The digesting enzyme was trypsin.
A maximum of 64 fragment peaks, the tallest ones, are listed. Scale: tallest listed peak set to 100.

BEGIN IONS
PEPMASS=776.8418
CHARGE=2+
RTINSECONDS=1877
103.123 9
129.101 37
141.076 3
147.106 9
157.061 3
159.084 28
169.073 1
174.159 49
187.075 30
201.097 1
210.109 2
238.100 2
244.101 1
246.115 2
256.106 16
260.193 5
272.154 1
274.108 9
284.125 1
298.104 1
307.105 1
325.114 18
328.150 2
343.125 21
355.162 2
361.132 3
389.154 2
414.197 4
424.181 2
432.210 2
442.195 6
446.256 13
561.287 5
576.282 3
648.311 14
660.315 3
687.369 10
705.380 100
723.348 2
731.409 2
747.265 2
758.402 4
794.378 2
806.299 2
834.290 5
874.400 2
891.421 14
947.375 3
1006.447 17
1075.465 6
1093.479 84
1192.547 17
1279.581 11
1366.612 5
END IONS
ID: DASSVSDNESDWLK
Est. probability: 99%
Alternatives: none found
PTMs: none
Chemical formula: C64H97N17O28
Calculated monoisotopic mass: 1551.6689 Da
Backbone bonds with an ion: 7 of 13
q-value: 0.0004
Measured neutral mass: 1551.669 Da
Annotated peaks: 260.193 is y2, 891.421 is y7, 1006.447 is y8, 1093.479 is y9, 1192.547 is y10, 1279.581 is y11, 1366.612 is y12, 361.132 is b4, 129.101 is y1-H2O, 874.400 is y7-NH3, 1075.465 is y9-H2O, 343.125 is b4-H2O, 442.195 is b5-H2O